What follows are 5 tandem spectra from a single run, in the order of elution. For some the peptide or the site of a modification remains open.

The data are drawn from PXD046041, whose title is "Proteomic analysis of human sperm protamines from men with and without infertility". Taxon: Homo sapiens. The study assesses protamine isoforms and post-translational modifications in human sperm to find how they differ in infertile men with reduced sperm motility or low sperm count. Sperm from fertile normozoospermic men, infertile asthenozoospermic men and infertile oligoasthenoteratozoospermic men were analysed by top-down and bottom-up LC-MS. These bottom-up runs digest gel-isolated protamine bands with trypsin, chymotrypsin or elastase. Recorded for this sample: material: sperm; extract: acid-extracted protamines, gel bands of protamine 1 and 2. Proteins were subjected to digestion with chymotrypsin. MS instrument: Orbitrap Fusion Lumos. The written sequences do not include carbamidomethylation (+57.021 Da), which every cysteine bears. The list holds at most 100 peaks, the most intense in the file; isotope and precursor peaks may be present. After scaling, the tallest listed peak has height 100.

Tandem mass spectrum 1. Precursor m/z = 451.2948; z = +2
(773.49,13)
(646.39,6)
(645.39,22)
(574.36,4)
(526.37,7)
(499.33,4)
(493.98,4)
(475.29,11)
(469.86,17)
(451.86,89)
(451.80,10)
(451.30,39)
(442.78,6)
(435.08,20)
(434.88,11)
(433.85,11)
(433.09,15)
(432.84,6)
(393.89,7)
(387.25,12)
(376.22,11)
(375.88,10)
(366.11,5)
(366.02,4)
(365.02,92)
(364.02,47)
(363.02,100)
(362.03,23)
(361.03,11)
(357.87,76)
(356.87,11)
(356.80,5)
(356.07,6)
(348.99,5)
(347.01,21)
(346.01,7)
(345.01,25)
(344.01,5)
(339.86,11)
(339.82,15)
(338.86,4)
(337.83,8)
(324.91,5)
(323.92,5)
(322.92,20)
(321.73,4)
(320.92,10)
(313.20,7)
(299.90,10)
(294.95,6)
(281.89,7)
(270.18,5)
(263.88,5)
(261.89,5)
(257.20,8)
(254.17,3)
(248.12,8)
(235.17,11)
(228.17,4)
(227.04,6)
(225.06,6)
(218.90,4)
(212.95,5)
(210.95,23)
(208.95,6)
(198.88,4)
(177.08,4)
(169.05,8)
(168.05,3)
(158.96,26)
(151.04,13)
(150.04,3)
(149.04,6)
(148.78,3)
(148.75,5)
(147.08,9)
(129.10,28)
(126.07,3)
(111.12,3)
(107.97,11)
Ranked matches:
* KKAVVKTQ (confidence 90%)
Ions assigned: 147.08 = y1, 248.12 = y2, 257.20 = b2, 376.22 = y3, 387.25 = y7^2+, 442.78 = precursor-NH3^2+, 451.30 = precursor^2+, 451.80 = precursor^2+ iso1, 475.29 = y4, 526.37 = b5, 574.36 = y5, 645.39 = y6, 646.39 = y6 iso1, 773.49 = y7

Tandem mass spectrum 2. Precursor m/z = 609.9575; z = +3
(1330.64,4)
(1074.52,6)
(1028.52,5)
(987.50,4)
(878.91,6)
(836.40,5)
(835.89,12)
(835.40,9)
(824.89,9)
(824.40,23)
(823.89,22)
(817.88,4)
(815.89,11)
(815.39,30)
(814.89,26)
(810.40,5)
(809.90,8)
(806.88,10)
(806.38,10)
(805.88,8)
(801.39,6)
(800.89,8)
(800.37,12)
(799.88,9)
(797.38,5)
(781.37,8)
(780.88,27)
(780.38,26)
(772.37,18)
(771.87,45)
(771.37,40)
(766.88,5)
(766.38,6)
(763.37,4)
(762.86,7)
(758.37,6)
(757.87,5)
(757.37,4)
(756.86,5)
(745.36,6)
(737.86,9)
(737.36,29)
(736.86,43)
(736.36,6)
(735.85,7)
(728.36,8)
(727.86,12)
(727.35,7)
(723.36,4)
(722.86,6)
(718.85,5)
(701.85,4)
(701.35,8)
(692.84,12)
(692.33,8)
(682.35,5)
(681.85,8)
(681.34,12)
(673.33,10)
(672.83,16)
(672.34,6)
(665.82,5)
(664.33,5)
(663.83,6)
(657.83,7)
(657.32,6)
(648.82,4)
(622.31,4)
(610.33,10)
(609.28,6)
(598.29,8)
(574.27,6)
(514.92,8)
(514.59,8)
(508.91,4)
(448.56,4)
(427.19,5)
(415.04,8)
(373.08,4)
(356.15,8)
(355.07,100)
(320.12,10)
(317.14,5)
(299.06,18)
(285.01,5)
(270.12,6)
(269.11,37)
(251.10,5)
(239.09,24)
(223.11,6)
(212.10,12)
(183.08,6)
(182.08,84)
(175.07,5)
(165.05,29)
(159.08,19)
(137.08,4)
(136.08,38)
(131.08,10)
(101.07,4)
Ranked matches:
* ASASGAQKGRTQGGSQSSY (confidence 99%)
Ions assigned: 101.07 = Imm-Q, 131.08 = a2, 136.08 = Imm-Y, 137.08 = Imm-Y iso1, 159.08 = b2, 175.07 = int SS, 182.08 = y1, 183.08 = y1 iso1, 212.10 = b3-H2O, 251.10 = y2-H2O, 269.11 = y2, 270.12 = y2 iso1, 317.14 = b4, 427.19 = b6-H2O, 663.83 = b15-H2O^2+, 664.33 = b15-H2O^2+ iso1, 672.83 = b15^2+, 692.33 = y13^2+, 692.84 = y13^2+ iso1, 701.35 = b8, 718.85 = y14-H2O^2+, 727.86 = y14^2+, 728.36 = y14^2+ iso1, 736.86 = b16^2+, 737.36 = b16^2+ iso1, 758.37 = b9, 771.37 = b17-H2O^2+, 771.87 = b17-NH3^2+, 772.37 = b17-NH3^2+ iso1, 780.38 = b17^2+, 780.88 = b17^2+ iso1, 799.88 = y16^2+, 800.37 = y16^2+ iso1, 814.89 = b18-H2O^2+, 815.39 = b18-NH3^2+, 815.89 = b18-NH3^2+ iso1, 823.89 = b18^2+, 824.40 = b18^2+ iso1, 835.40 = y17^2+, 835.89 = y17^2+ iso1, 836.40 = y17^2+ iso2, 878.91 = y18^2+

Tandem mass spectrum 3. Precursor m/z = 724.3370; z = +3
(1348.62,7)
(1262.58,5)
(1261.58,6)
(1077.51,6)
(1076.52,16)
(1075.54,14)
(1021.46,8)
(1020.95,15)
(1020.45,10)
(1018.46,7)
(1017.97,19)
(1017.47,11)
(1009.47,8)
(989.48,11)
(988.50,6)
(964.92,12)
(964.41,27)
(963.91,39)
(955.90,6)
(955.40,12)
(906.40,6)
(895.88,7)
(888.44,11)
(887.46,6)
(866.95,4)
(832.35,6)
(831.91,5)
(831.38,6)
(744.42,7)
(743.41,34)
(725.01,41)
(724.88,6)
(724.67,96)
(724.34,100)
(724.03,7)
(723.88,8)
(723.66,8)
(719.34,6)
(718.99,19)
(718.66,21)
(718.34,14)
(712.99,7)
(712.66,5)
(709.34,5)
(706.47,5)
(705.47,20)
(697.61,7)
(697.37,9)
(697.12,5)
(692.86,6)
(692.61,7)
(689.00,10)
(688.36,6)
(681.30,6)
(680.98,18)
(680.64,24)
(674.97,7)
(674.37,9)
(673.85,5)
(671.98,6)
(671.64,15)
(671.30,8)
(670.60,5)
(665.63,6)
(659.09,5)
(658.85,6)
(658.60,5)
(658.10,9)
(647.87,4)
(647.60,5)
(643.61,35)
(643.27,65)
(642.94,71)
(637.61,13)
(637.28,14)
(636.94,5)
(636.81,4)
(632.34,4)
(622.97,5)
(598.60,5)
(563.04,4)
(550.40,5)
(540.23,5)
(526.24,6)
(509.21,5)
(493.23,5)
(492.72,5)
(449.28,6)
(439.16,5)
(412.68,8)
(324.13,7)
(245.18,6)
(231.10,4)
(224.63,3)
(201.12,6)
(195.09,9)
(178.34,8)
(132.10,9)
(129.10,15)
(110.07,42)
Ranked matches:
* HGENAKGESGQSTN(+0.98)REQDLL (confidence 45%)
* HGENAKGESGQSTNREQ(+0.98)DLL (confidence 35%)
* HGENAKGESGQ(+0.98)STNREQDLL (confidence 15%)
The site of the modification is ambiguous.
Ions assigned (first sequence): 110.07 = Imm-H, 132.10 = y1, 195.09 = b2, 245.18 = y2, 324.13 = b3, 509.21 = b5, 718.34 = precursor-H2O^3+, 718.66 = precursor-NH3^3+, 718.99 = precursor-NH3^3+ iso1, 888.44 = y7, 906.40 = b17^2+, 955.40 = b18-NH3^2+, 955.90 = b18-NH3^2+ iso1, 963.91 = b18^2+, 964.41 = b18^2+ iso1, 964.92 = b18^2+ iso2, 989.48 = y8, 1017.47 = y19^2+, 1017.97 = y19^2+ iso1, 1020.45 = b19^2+, 1020.95 = b19^2+ iso1, 1021.46 = b19^2+ iso2, 1076.52 = y9, 1261.58 = y11, 1262.58 = y11 iso1, 1348.62 = y12

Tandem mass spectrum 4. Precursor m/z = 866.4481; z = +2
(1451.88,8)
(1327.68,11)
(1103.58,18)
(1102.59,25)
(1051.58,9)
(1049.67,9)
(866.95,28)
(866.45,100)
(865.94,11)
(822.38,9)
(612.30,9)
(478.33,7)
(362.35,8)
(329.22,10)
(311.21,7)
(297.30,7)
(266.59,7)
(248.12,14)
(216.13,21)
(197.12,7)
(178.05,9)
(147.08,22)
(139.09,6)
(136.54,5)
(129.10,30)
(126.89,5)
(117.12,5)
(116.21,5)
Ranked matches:
* SKIGDEPPKVFQASTQ (confidence 90%)
Ions assigned: 147.08 = y1, 216.13 = b2, 248.12 = y2, 311.21 = b3-H2O, 329.22 = b3, 612.30 = b6-H2O, 1051.58 = b10, 1102.59 = y10, 1103.58 = y10 iso1

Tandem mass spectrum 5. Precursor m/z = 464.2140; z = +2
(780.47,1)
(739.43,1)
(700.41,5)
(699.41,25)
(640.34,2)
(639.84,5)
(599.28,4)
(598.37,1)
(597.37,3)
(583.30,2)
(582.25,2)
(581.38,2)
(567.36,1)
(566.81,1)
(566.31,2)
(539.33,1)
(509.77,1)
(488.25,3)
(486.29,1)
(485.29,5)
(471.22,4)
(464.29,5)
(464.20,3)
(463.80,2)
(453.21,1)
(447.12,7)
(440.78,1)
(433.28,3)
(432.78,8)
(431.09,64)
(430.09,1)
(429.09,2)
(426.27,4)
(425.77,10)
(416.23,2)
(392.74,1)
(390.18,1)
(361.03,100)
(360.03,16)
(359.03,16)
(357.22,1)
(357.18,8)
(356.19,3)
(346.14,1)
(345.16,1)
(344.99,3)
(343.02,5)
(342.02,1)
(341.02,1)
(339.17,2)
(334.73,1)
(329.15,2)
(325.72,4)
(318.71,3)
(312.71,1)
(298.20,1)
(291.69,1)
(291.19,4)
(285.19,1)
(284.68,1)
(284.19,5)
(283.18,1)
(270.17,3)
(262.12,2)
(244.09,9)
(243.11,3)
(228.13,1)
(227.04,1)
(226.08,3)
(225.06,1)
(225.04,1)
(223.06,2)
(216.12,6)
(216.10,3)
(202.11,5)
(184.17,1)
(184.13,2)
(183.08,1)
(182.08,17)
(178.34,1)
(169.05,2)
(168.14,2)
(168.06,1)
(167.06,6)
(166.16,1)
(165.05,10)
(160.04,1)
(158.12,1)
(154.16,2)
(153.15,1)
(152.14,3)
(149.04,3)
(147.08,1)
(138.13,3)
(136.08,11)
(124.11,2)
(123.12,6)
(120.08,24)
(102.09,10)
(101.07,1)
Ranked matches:
* NEINQFY (confidence 85%)
Ions assigned: 101.07 = Imm-Q, 120.08 = Imm-F, 136.08 = Imm-Y, 182.08 = y1, 183.08 = y1 iso1, 216.10 = a2, 226.08 = b2-H2O, 244.09 = b2, 329.15 = y2, 339.17 = b3-H2O, 357.18 = b3, 453.21 = b4-H2O, 471.22 = b4, 582.25 = b5-NH3, 599.28 = b5